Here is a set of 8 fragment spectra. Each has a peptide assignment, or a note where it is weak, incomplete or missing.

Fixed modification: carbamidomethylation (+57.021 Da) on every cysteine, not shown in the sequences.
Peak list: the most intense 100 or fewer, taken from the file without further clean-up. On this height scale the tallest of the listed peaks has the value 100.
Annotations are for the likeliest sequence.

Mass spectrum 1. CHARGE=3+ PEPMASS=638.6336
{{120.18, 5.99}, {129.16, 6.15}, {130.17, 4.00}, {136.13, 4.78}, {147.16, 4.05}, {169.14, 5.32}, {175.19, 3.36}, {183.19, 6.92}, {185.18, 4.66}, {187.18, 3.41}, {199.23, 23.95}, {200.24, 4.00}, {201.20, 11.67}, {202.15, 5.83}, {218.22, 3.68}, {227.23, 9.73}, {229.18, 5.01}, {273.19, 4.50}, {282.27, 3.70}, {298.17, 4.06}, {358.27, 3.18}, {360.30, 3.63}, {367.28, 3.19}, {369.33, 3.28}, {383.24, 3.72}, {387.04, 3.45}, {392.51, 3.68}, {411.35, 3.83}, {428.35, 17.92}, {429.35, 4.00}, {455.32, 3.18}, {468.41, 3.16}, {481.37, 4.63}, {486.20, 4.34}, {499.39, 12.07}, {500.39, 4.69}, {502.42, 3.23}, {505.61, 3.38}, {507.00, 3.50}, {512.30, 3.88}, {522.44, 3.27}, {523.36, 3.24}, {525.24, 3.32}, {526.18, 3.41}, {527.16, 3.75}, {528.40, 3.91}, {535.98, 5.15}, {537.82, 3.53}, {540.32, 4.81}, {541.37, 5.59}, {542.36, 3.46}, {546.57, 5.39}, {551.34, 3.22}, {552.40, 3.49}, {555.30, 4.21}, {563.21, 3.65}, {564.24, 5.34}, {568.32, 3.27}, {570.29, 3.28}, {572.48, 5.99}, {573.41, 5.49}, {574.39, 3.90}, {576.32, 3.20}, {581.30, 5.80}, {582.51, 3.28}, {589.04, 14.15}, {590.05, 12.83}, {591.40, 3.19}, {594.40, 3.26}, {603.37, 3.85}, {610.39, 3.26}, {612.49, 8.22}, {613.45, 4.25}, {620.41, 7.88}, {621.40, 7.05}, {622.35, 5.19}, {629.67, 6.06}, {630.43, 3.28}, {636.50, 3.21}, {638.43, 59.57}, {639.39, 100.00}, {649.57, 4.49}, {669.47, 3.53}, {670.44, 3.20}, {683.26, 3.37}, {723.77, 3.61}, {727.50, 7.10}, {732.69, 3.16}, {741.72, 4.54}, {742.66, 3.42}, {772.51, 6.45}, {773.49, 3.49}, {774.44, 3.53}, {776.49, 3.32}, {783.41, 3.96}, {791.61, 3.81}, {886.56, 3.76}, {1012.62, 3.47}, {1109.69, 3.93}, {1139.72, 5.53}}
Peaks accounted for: 199.23 a2, 428.35 y4 or b4, 499.39 y5 or b5, 201.20 y2-NH3, 227.23 b2, 612.49 y6, 772.51 y7, 129.16 y1-H2O, 613.45 y6 M+1, 147.16 y1, 886.56 y8, 218.22 y2, 773.49 y7 M+1
Peptide: IISNAS[+79.9663]CTTNCLAPLAK
Estimated confidence: 30%
Other candidates: IISNASCT[+79.9663]TNCLAPLAK, 25%; IISNASCTT[+79.9663]NCLAPLAK, 25%; IIS[+79.9663]NASCTTNCLAPLAK, 20%
Observed mass: 1912.879 Da

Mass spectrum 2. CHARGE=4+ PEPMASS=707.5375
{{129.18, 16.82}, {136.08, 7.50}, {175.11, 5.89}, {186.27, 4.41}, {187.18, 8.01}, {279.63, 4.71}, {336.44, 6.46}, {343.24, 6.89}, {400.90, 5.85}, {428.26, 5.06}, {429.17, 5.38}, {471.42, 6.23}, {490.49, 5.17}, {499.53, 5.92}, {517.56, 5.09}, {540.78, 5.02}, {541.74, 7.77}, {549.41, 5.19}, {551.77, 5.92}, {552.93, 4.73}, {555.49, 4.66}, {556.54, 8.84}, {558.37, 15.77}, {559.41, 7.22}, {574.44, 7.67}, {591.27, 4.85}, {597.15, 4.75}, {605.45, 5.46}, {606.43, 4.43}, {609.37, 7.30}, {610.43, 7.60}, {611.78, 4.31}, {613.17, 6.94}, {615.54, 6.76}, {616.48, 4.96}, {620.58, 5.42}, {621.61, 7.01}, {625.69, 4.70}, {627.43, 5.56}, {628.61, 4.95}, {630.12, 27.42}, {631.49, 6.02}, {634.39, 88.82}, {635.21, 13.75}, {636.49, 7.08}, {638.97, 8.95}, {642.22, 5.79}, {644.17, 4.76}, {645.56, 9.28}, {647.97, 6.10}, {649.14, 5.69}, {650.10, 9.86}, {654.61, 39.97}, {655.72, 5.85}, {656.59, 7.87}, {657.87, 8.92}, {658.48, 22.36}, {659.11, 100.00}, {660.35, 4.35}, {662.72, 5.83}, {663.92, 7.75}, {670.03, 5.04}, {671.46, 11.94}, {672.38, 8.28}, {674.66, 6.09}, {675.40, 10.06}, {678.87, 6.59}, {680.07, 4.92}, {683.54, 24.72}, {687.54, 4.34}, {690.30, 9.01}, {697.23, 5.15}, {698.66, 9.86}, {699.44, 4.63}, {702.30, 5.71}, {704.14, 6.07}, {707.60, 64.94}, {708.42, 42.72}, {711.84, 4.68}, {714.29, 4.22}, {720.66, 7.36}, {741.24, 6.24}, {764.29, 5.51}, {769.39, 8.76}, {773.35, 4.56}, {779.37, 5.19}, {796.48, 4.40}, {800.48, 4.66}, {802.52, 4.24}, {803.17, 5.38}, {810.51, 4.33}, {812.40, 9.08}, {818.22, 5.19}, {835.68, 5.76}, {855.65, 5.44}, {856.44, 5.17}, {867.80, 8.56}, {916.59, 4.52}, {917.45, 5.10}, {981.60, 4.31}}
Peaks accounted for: 654.61 b11++, 683.54 parent-H3PO4++++, 558.37 b5 or y5-H3PO4, 671.46 y6-H3PO4, 645.56 b6 or b11-H2O++, 769.39 y6, 343.24 y3-H3PO4, 471.42 y4-H3PO4, 175.11 y1, 605.45 b11-H3PO4++, 916.59 b16-H3PO4++
Peptide: KANDESNEHS[+79.9663]DVIDS[+79.9663]QELSKVS[+79.9663]R
Estimated confidence: 50%
Other candidates: KANDES[+79.9663]NEHSDVIDS[+79.9663]QELSKVS[+79.9663]R, 35%; KANDESNEHS[+79.9663]DVIDS[+79.9663]QELS[+79.9663]KVSR, 10%; KANDES[+79.9663]NEHSDVIDS[+79.9663]QELS[+79.9663]KVSR, 5%
Observed mass: 2826.121 Da

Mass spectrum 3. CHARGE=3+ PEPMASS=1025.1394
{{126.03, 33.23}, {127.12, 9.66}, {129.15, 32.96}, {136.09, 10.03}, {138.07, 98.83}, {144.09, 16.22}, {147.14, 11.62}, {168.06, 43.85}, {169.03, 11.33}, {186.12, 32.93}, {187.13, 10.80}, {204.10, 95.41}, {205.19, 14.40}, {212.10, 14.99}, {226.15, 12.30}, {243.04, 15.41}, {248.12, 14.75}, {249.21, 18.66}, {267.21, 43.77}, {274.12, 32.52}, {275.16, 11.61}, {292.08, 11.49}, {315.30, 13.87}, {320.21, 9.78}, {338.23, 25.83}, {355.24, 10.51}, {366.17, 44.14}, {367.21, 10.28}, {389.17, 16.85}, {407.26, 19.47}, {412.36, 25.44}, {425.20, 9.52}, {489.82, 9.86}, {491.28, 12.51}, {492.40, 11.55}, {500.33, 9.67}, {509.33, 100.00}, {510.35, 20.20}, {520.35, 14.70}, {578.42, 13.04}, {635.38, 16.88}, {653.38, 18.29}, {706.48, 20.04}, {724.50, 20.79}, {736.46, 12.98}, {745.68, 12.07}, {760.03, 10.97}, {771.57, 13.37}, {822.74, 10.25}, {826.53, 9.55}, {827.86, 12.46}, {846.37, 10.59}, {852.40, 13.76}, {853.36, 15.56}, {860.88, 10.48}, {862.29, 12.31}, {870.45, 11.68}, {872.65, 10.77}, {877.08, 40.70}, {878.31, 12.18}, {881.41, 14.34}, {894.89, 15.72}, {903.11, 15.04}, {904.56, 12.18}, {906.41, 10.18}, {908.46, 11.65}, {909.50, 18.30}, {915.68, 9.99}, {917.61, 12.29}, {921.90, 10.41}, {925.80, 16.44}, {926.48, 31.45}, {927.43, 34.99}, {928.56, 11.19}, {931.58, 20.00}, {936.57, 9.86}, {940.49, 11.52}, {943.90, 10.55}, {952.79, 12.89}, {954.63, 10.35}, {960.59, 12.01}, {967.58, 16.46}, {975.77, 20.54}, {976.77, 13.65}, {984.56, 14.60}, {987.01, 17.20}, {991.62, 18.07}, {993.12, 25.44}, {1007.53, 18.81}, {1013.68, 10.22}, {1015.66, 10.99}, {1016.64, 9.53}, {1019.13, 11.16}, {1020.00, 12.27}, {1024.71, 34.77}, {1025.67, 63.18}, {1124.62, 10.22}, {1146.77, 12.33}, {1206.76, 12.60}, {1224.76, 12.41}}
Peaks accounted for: 509.33 y5, 267.21 b2, 129.15 y1-H2O, 338.23 b3, 412.36 y4, 724.50 b7, 975.77 y18++, 510.35 y5 M+1, 407.26 b4-H2O, 249.21 b2-H2O, 653.38 b6, 635.38 b6-H2O, 520.35 b5-H2O, 315.30 y3, 852.40 b8, 578.42 y6-H3PO4, 147.14 y1, 1124.62 b12, 320.21 b3-H2O, 425.20 b4
Peptide: EHASIDAQSGAGVPNPSTSAS[+79.9663]PKKS[+79.9663]PPPAK
Estimated confidence: 60%
Other candidates: EHASIDAQSGAGVPNPSTS[+79.9663]ASPKKS[+79.9663]PPPAK, 20%; EHASIDAQSGAGVPNPS[+79.9663]TSASPKKS[+79.9663]PPPAK, 10%; EHASIDAQSGAGVPNPST[+79.9663]SASPKKS[+79.9663]PPPAK, 5%
Observed mass: 3072.396 Da

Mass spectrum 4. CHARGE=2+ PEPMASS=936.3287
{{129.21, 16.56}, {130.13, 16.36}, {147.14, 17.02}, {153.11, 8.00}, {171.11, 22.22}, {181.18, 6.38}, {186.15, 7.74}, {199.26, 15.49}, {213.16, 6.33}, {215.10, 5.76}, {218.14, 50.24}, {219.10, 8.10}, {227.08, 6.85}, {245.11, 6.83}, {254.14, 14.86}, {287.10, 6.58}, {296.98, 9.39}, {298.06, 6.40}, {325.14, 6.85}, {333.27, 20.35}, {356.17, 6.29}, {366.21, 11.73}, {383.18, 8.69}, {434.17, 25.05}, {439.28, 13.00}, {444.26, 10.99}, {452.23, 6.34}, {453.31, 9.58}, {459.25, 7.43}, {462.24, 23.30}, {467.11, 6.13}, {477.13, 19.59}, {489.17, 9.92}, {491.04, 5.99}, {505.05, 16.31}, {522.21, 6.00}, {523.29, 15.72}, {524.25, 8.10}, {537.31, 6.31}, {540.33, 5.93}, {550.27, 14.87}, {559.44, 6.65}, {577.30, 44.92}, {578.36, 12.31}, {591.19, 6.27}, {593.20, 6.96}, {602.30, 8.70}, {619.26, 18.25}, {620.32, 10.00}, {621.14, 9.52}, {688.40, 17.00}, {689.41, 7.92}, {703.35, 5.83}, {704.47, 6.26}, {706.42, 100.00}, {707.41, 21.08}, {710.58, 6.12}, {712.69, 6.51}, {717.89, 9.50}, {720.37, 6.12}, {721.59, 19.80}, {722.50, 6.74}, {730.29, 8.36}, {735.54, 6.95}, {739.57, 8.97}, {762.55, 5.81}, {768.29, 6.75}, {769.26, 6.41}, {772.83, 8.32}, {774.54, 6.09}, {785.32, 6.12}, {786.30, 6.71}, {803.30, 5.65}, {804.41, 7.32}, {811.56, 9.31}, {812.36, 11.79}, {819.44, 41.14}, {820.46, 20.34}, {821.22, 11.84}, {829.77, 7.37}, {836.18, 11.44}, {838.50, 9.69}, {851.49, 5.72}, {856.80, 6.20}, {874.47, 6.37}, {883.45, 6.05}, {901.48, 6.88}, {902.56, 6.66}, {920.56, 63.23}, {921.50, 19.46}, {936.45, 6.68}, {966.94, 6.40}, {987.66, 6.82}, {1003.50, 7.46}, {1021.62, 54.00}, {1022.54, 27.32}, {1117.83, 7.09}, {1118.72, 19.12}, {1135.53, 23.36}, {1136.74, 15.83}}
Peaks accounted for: 706.42 y6, 920.56 y8, 1021.62 y9, 218.14 y2, 577.30 y5, 819.44 y7, 1022.54 y9 M+1, 1135.53 y10, 462.24 y4, 707.41 y6 M+1, 333.27 y3, 820.46 y7 M+1, 921.50 y8 M+1, 147.14 y1, 129.21 y1-H2O, 199.26 b2-H3PO4, 578.36 y5 M+1, 366.21 b3-H3PO4, 444.26 y4-H2O, 296.98 b2, 739.57 y14-H3PO4++, 1003.50 y9-H2O
Peptide: ES[+79.9663]S[+79.9663]DSANTTIEDEDAK
Estimated confidence: 50%
Other candidates: ES[+79.9663]SDS[+79.9663]ANTTIEDEDAK, 35%; ESS[+79.9663]DS[+79.9663]ANTTIEDEDAK, 10%
Observed mass: 1870.643 Da

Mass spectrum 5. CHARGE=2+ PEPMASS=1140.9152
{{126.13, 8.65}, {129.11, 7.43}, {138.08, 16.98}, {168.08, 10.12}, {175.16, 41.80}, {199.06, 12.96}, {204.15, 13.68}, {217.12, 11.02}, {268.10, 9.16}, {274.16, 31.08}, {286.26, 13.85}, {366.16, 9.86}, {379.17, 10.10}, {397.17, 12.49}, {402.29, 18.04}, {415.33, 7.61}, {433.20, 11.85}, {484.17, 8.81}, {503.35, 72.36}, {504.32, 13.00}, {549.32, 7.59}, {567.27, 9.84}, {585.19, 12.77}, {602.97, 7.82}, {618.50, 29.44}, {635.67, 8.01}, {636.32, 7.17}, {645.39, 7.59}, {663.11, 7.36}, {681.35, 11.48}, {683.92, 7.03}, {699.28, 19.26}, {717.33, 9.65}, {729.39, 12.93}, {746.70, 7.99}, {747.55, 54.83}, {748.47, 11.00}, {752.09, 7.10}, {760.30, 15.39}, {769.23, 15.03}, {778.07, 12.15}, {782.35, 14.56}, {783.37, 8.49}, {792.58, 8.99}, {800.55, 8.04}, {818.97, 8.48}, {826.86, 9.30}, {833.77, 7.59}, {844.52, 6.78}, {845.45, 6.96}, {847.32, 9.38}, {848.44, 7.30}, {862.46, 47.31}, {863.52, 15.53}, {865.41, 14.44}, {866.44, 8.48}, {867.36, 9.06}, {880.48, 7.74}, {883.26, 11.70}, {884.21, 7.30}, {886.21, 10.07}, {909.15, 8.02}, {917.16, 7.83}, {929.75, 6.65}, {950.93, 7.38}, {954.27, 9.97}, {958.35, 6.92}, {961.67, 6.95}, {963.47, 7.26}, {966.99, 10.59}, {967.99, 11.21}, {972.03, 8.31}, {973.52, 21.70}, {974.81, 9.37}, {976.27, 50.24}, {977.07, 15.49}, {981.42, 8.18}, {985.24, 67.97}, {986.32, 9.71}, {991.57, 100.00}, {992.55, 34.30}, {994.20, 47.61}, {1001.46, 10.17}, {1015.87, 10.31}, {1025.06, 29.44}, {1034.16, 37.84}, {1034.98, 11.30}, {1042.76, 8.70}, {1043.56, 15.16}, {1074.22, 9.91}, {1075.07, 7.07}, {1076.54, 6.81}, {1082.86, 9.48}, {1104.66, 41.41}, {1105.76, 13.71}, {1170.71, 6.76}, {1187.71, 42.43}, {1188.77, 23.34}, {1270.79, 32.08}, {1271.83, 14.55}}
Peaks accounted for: 991.57 y8, 503.35 y4, 747.55 y6, 862.46 y7, 1187.71 y10-H3PO4, 175.16 y1, 1104.66 y9, 992.55 y8 M+1, 274.16 y2, 618.50 y5, 1188.77 y10-H3PO4 M+1, 973.52 y8-H2O, 402.29 y3, 863.52 y7 M+1, 286.26 b3-H2O, 1105.76 y9 M+1, 504.32 y4 M+1, 199.06 b2-H2O, 729.39 y6-H2O, 433.20 b4, 217.12 b2, 748.47 y6 M+1, 717.33 b7-H3PO4, 792.58 y13-H3PO4++, 415.33 b4-H2O, 845.45 y7-NH3, 1076.54 y17++, 844.52 y7-H2O
Peptide: ESSES[+79.9663]TNT[+79.9663]T[+79.9663]IEDEDTKVR
Estimated confidence: 25%
Other candidates: ESS[+79.9663]ES[+79.9663]T[+79.9663]NTTIEDEDTKVR, 15%; ESSES[+79.9663]T[+79.9663]NTT[+79.9663]IEDEDTKVR, 15%; ESS[+79.9663]ESTNT[+79.9663]T[+79.9663]IEDEDTKVR, 10%
Observed mass: 2279.816 Da

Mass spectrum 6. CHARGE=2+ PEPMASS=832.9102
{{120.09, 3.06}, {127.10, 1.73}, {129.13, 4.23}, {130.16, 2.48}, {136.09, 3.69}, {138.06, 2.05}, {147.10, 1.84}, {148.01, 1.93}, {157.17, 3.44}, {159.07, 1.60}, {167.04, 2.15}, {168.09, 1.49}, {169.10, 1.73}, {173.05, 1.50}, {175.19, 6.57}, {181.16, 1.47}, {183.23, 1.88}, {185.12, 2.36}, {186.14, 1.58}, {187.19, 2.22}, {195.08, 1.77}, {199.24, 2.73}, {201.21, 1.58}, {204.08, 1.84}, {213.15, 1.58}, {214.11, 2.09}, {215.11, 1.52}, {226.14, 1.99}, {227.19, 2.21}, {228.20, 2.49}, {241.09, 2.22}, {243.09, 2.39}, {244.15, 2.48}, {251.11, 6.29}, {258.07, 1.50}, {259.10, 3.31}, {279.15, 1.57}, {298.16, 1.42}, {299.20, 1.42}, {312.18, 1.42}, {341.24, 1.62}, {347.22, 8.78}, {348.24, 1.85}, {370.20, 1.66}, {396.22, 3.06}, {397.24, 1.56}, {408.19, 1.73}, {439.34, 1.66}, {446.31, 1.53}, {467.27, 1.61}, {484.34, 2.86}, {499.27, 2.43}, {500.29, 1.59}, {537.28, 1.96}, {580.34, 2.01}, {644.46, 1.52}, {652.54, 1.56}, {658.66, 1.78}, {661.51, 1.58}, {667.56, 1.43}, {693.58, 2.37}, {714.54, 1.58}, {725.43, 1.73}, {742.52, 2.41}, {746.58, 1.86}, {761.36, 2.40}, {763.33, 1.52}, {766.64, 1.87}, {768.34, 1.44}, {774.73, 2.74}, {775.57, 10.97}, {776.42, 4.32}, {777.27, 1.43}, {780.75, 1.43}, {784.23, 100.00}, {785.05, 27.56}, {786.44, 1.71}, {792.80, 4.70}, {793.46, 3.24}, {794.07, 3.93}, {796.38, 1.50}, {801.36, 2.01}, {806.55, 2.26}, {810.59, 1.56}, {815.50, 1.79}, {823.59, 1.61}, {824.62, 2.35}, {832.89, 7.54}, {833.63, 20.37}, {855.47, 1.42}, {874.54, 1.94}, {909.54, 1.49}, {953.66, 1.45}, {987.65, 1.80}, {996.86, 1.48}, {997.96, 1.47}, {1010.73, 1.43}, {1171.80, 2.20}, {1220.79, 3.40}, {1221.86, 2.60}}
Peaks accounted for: 784.23 parent-H3PO4++, 347.22 y3, 175.19 y1, 129.13 a1, 157.17 y1-H2O, 1220.79 b12-H3PO4, 396.22 b4-H3PO4, 1221.86 b12-H3PO4 M+1, 761.36 y7, 693.58 b7-H3PO4, 806.55 b8-H3PO4, 1171.80 y11, 214.11 b2, 580.34 b6-H3PO4, 467.27 b5-H3PO4
Peptide: RGIS[+79.9663]ALLLNQGDGDR
Estimated confidence: 99%
Other candidates: nothing close
Share of listed intensity explained: 39% | Backbone bonds with an ion: 5 of 14 | Observed mass: 1663.806 Da

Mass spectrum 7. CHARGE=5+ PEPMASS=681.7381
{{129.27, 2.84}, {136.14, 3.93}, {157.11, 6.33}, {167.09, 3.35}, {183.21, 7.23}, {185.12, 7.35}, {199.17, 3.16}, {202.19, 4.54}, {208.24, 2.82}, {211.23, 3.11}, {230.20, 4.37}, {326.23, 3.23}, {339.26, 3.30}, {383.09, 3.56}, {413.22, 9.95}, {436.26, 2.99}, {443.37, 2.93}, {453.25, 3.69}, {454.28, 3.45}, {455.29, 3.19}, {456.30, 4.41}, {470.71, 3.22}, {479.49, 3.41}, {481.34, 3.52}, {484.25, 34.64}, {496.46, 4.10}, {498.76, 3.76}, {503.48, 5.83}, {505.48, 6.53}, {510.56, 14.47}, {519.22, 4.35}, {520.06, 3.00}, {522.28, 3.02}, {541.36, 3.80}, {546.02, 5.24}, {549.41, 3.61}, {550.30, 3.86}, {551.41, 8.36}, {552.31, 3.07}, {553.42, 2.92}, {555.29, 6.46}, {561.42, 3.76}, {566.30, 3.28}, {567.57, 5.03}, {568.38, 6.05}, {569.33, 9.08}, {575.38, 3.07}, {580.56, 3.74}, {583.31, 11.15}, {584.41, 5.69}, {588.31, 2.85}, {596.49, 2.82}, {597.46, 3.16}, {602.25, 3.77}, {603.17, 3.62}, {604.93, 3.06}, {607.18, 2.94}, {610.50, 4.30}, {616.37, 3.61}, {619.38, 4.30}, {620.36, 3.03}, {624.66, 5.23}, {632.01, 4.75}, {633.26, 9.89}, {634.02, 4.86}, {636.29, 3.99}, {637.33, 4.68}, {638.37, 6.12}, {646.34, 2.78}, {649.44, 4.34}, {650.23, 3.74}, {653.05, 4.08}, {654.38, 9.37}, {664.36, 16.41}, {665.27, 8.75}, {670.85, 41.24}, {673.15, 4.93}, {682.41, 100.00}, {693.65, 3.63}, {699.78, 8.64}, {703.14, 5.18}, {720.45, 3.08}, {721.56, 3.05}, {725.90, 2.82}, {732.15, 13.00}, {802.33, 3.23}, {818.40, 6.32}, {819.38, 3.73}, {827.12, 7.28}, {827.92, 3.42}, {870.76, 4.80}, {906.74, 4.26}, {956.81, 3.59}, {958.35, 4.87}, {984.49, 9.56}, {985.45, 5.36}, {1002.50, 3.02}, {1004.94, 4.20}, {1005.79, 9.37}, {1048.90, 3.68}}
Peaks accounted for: 670.85 y20+++, 510.56 y10++, 732.15 y22+++, 827.12 y16++, 157.11 y1-H2O, 870.76 y17++, 649.44 y6-H2O, 1004.94 y20++, 653.05 y13++, 1048.90 y21++, 956.81 y19++, 481.34 y4-H2O, 199.17 b2, 720.45 b7-H3PO4, 596.49 y5
Peptide: TPS[+79.9663]PPEEPSPLPSPTASPNHTLAPASPAPARPR
Estimated confidence: 70%
Other candidates: TPSPPEEPSPLPS[+79.9663]PTASPNHTLAPASPAPARPR, 10%; TPSPPEEPS[+79.9663]PLPSPTASPNHTLAPASPAPARPR, 10%; T[+79.9663]PSPPEEPSPLPSPTASPNHTLAPASPAPARPR, 5%
Observed mass: 3403.654 Da

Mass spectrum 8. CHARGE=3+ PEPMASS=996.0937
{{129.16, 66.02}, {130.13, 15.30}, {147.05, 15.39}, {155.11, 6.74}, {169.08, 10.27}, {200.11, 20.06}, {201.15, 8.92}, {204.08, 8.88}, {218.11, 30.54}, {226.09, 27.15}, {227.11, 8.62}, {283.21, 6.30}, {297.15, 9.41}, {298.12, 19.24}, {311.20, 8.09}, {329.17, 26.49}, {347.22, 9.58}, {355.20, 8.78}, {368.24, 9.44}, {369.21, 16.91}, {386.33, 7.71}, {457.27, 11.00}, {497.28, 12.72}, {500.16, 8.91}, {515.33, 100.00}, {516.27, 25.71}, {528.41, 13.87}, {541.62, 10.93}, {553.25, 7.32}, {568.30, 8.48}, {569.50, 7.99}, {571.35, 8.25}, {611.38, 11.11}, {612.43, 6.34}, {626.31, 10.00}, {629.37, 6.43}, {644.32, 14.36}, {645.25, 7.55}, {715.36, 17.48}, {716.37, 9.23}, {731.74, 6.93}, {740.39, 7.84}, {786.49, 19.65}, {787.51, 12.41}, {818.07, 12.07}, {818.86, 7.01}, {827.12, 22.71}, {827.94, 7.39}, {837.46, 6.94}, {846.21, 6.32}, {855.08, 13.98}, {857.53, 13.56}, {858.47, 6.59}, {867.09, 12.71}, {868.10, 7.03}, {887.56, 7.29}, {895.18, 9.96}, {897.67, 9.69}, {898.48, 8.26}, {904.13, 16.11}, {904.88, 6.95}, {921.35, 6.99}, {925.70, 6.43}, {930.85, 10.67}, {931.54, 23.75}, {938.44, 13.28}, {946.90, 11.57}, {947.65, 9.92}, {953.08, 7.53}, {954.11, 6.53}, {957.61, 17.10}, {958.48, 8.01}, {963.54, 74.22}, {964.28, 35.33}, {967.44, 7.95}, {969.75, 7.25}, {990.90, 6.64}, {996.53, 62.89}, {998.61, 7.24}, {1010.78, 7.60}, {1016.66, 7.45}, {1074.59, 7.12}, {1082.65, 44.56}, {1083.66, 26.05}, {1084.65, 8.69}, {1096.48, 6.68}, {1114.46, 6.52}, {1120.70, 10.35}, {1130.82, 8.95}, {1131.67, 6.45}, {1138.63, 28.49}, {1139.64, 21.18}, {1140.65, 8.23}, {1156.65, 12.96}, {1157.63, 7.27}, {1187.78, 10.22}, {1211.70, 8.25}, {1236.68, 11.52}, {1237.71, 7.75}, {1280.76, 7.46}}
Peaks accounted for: 515.33 y5, 963.54 parent-H3PO4+++, 129.16 y1-H2O, 1082.65 y11, 218.11 y2, 329.17 b3, 1083.66 y11 M+1, 516.27 y5 M+1, 200.11 b2, 786.49 y8, 715.36 y7, 957.61 y17++, 369.21 b4-NH3, 904.13 b17-H3PO4++, 147.05 y1, 644.32 y6, 528.41 b6 or b11-H2O++, 857.53 y9, 497.28 y5-H2O, 867.09 y16++, 787.51 y8 M+1, 1236.68 b23++, 611.38 b7-H2O, 457.27 b5, 1187.78 b23-H3PO4++, 626.31 y6-H2O, 347.22 y3, 368.24 b4-H2O, 716.37 y7 M+1, 1211.70 y12, 311.20 b3-H2O, 967.44 y10-H2O, 386.33 b4, 645.25 y6 M+1, 1016.66 b19-H3PO4++, 858.47 y9 M+1, 629.37 b7
Peptide: KAEGAATEEEGT[+79.9663]PKES[+79.9663]EPQAAAEPAEAK
Estimated confidence: 85%
Other candidates: KAEGAAT[+79.9663]EEEGTPKES[+79.9663]EPQAAAEPAEAK, 10%; KAEGAAT[+79.9663]EEEGT[+79.9663]PKESEPQAAAEPAEAK, 5%
Share of listed intensity explained: 51% | Backbone bonds with an ion: 17 of 27 | Observed mass: 2985.259 Da

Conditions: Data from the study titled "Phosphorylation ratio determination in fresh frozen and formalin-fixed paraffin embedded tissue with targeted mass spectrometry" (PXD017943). Source organism: Homo sapiens. Acquired on Orbitrap Fusion Lumos. Fragment tolerance: 0.5 m/z.